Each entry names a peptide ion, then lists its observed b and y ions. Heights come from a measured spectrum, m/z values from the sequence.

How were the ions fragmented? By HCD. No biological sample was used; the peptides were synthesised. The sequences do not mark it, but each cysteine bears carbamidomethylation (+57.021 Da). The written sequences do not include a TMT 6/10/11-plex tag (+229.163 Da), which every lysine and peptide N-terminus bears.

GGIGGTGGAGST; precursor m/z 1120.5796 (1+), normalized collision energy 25
287.192(12)[b1]  344.213(20)[b2]  457.297(100)[b3]  514.319(41)[b4]  571.340(28)[b5]  664.290(10)[y9]  672.388(49)[b6]  729.409(22)[b7]  777.374(4)[y10]  786.431(23)[b8]
834.395(7)[y11]  857.468(41)[b9]  914.489(18)[b10]  1001.521(17)[b11]

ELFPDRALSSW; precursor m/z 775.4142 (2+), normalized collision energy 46
205.097(23)[y1]  292.129(11)[y2]  359.213(100)[b1]  472.297(70)[b2]  494.277(5)[b6^2+]  619.365(50)[b3]  673.369(1)[b10^2+]  719.383(11)[y6]  831.445(11)[b5]  834.410(1)[y7]
931.463(4)[y8]  987.546(2)[b6]  1078.532(2)[y9]  1191.616(4)[y10]

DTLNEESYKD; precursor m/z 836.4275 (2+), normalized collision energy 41
345.197(100)[b1]  446.245(82)[b2]  491.303(46)[y2]  559.329(43)[b3]  654.366(31)[y3]  673.372(54)[b4]  741.398(53)[y4]  802.414(63)[b5]  870.441(27)[y5]  931.457(51)[b6]
999.483(19)[y6]  1018.489(42)[b7]  1113.526(17)[y7]  1181.552(13)[b8]  1226.610(8)[y8]  1327.658(13)[y9]

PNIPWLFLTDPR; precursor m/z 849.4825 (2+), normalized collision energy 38
175.119(11)[y1]  272.172(100)[y2]  441.266(14)[b2]  554.350(18)[b3]  837.482(4)[b5]  950.566(4)[b6]  1097.635(2)[b7]  1144.615(3)[y9]  1426.793(4)[b10]

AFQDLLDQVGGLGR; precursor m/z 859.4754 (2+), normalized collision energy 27
175.119(9)[y1]  232.140(7)[y2]  301.207(36)[b1]  345.224(2)[y3]  402.246(5)[y4]  448.276(20)[b2]  459.267(20)[y5]  558.336(6)[y6]  576.334(14)[b3]  686.394(100)[y7]
691.361(67)[b4]  801.421(10)[y8]  804.445(11)[b5]  914.505(5)[y9]  917.529(10)[b6]  1027.589(30)[y10]  1032.556(43)[b7]  1142.616(4)[y11]  1160.615(4)[b8]  1259.683(4)[b9]
1270.675(3)[y12]  1316.705(2)[b10]  1417.743(5)[y13]

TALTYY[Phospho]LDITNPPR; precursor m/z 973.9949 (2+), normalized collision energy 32
175.119(17)[y1]  272.172(7)[y2]  331.218(39)[b1]  369.224(100)[y3]  402.255(54)[b2]  483.267(20)[y4]  515.339(56)[b3]  584.315(16)[y5]  616.387(27)[b4]  697.399(87)[y6]
779.450(14)[b5]  812.426(8)[y7]  925.510(75)[y8]  1022.480(8)[b6]  1135.564(5)[b7]  1168.540(7)[y9]  1250.591(30)[b8]  1331.603(11)[y10]  1363.675(7)[b9]  1432.651(21)[y11]
1464.723(2)[b10]  1545.735(8)[y12]  1578.765(12)[b11]  1616.772(8)[y13]